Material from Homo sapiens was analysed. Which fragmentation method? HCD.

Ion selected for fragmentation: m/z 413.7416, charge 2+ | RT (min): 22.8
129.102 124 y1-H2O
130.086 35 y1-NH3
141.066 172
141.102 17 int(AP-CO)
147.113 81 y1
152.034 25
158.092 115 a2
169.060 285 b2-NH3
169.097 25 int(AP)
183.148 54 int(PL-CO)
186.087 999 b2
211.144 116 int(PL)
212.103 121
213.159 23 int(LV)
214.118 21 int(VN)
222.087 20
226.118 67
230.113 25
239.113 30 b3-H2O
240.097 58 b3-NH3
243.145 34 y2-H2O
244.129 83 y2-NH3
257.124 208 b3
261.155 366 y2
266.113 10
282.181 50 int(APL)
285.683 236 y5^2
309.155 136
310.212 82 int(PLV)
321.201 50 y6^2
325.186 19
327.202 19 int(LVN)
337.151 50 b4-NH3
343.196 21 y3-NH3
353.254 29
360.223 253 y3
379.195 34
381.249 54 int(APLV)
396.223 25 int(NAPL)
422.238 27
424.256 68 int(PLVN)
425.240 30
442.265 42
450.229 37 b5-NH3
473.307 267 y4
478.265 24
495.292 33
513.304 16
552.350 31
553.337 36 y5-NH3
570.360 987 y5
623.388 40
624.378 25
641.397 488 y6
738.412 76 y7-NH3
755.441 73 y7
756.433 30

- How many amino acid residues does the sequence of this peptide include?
  Residues: 8.

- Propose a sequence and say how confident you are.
  ANAPLVNK (0.99)

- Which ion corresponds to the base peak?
  For m/z 186.087, the assignment is b2: the first 2 residues (AN), charge 1+.

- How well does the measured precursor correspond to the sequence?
  The error is -2.7 ppm relative to the theoretical m/z of 413.7427.

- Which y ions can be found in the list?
  y1, y2, y3, y4, y5, y6 and y7.